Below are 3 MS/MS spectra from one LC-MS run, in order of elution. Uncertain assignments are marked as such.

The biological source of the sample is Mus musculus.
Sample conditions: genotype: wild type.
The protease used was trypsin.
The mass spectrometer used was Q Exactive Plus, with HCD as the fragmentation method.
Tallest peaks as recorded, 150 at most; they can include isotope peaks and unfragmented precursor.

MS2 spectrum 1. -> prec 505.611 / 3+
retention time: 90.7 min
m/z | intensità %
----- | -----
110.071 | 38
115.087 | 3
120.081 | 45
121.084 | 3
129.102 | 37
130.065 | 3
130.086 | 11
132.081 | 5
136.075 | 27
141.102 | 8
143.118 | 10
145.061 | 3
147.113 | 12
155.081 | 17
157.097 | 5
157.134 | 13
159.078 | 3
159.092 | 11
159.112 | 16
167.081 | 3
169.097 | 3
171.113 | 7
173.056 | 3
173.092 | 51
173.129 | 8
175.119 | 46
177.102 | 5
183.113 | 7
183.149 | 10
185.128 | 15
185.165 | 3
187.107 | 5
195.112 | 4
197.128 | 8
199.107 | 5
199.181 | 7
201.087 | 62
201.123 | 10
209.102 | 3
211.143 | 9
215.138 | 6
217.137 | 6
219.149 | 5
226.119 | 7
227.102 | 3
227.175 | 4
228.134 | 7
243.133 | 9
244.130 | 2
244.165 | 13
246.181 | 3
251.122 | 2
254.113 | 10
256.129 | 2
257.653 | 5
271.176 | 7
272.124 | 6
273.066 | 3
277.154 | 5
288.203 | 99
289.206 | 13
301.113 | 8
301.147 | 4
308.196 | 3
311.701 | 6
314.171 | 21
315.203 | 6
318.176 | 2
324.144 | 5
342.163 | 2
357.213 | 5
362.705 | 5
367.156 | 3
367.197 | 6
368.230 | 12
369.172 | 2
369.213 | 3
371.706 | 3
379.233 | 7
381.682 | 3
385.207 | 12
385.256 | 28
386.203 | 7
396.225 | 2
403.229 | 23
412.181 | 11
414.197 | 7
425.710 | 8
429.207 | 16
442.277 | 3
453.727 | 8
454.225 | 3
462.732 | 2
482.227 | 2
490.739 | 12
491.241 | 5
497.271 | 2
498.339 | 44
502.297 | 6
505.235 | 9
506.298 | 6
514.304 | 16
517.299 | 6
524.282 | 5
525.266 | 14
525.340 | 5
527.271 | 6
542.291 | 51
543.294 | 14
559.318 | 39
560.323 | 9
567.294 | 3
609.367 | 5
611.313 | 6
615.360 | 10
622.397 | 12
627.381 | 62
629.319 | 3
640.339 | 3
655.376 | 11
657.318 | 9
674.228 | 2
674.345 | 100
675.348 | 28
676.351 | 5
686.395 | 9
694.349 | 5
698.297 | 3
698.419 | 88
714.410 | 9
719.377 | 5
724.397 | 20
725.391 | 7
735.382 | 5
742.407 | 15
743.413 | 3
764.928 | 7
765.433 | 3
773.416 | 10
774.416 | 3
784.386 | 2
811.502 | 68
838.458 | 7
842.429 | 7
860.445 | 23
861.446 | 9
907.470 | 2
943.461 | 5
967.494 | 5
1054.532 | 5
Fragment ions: y1 +R = 175.119 | y2 +L = 288.203 | y3 +D = 403.229 | y4 +V = 502.297 | y5 +G = 559.318 | y6 +N(deam) = 674.345 | y7 +V = 773.416 | y8 +S = 860.445 | b3 +KGD = 301.147 | b4 +Q = 429.207 | b5 +I = 542.291 | b6 +L = 655.376 | b7 +S = 742.407 | b7(2+) = 371.706 | y2-NH3 = 271.176 | y3-NH3 = 386.203 | y6-NH3 = 657.318 | y8-H2O = 842.429 | b2-NH3 = 169.097 | b4-NH3 = 412.181 | b5-H2O = 524.282 | b5-NH3 = 525.266 | b7-H2O = 724.397 | b7-H2O(2+) = 362.705 | a6 = 627.381 | a7 = 714.410 | internal VN(deam)G = 272.124 | internal GDQ = 301.113 | internal GVDL = 385.207 | internal GDQI = 414.197 | y2 13C = 289.206 | b5 13C = 543.294 | y5 13C = 560.323 | y6 13C = 675.348 | y6 13C2 = 676.351 | b7 13C = 743.413 | y7 13C = 774.416 | y8 13C = 861.446
Possible identities:
- KGDQILSVN(deam)GVDLR | confident, 99%
Monoisotopic mass: 1513.8100 Da
Bond coverage: 11 of 13
Taxon: Mus musculus
Order not fixed by the main ion series: K1-D3

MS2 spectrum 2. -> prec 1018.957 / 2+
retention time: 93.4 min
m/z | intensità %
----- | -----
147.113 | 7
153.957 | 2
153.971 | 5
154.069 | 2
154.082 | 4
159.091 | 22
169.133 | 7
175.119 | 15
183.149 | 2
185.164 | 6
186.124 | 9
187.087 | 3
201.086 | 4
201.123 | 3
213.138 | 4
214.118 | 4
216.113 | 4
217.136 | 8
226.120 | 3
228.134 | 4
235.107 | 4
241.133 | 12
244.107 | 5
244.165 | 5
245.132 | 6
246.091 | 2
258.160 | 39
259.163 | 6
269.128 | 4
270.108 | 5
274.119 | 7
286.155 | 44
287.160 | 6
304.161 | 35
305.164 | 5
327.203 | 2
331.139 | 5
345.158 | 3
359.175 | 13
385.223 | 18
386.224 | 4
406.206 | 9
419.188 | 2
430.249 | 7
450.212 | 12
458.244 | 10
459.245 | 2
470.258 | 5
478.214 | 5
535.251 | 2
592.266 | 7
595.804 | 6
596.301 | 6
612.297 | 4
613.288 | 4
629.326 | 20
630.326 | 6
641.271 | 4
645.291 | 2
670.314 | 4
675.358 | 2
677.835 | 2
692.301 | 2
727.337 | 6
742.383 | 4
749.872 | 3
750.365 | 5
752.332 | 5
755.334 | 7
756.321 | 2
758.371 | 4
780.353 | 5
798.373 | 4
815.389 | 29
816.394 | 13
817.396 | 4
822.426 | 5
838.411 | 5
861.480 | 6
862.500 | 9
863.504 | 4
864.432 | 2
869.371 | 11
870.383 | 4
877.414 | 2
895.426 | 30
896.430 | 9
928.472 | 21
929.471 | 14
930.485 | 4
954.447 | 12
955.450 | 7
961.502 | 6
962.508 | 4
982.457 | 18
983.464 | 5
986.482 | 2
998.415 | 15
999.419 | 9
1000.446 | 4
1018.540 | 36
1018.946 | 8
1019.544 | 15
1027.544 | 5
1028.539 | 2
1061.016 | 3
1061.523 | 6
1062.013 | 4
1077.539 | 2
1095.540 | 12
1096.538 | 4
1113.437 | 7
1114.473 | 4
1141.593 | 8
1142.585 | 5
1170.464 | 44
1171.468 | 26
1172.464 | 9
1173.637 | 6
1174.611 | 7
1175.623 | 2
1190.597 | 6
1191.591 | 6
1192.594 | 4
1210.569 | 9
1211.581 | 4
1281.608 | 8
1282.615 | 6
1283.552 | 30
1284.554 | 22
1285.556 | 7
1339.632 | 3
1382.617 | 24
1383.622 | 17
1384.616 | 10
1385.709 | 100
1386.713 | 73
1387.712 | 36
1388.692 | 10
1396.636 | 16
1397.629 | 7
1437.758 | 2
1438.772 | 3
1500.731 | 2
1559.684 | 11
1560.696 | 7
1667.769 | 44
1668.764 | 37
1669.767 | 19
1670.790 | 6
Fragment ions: y1 +K = 147.113 | y5 = 670.314 | y6 +G = 727.337 | y7 +A = 798.373 | y8 +P = 895.426 | y9 +S = 982.457 | y10 +L = 1095.540 | y11 +D = 1210.569 | y12 +A = 1281.608 | y13 +D = 1396.636 | y14 +Y = 1559.684 | y14(2+) = 780.353 | b2 +FS = 235.107 | b5 +GWY = 641.271 | y2-NH3 = 201.123 | y8-H2O = 877.414 | y10-H2O = 1077.539 | b3-H2O = 274.119 | parent(2+) = 1018.946 | W immonium = 159.091 | y8 13C = 896.430 | y9 13C = 983.464 | y10 13C = 1096.538 | y11 13C = 1211.581 | y12 13C = 1282.615 | y13 13C = 1397.629 | y14 13C = 1560.696
Possible identities:
- FSGWYDADLSPAGH(cam)EEAK | tentative, 60%
- FSGWYDADLSPAGHEE(cam)AK | doubtful, 5%
- FSGWYDADLSPAGHE(cam)EAK | doubtful, 5%
- another sequence or form | doubtful, 30%

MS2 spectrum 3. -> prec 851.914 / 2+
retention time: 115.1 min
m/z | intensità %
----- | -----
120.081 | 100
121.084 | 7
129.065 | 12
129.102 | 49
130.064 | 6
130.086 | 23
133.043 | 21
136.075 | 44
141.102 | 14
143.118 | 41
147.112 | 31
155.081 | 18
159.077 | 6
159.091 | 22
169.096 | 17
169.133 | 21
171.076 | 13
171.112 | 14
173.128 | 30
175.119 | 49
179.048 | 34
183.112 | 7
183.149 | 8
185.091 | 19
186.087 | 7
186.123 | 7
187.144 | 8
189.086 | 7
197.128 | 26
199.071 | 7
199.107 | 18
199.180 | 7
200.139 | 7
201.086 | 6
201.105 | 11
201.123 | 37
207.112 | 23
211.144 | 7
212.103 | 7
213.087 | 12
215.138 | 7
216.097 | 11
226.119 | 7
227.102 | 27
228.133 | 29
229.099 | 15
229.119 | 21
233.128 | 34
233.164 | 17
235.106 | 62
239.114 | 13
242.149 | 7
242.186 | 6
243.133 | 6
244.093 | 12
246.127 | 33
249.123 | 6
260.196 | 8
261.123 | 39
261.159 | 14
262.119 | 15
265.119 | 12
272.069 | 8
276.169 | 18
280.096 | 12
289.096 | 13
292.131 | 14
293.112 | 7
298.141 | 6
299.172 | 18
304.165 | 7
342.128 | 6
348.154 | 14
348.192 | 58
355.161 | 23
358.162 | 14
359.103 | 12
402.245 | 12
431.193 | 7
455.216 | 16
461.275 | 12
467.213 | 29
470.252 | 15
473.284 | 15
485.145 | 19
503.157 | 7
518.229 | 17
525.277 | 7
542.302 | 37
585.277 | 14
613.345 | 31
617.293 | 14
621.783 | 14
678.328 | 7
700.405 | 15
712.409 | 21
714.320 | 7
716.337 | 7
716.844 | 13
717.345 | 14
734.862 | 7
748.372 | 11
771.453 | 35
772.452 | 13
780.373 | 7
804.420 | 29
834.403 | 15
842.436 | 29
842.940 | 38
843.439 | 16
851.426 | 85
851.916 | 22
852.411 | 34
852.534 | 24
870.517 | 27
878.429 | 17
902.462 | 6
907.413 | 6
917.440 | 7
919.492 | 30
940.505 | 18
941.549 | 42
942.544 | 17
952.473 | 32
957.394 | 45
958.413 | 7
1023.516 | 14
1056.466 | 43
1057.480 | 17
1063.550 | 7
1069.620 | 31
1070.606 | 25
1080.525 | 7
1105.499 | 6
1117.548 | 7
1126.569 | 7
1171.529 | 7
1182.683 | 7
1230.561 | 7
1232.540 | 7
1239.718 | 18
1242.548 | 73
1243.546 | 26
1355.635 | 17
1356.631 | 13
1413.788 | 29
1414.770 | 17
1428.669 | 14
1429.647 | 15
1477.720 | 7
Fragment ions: y1 +R = 175.119 | y2 +T = 276.169 | y3 +H(cam) = 470.252 | y4 +D = 585.277 | y5 +E = 714.320 | y7 +NE = 957.394 | y8 +V = 1056.466 | y9 +W = 1242.548 | y9(2+) = 621.783 | y10 +I = 1355.635 | y10(2+) = 678.328 | y11(2+) +L = 734.862 | b2 +SF = 235.106 | b3 +L = 348.192 | b4 +I = 461.275 | a2 = 207.112 | parent(2+) = 851.916 | F immonium = 120.081 | W immonium = 159.091 | F immonium 13C = 121.084 | parent(2+) 13C = 852.411 | y9 13C = 1243.546 | y10 13C = 1356.631
Possible identities:
- SFLIWVNEEDH(cam)TR | leaning, 75%
- another sequence or form | doubtful, 25%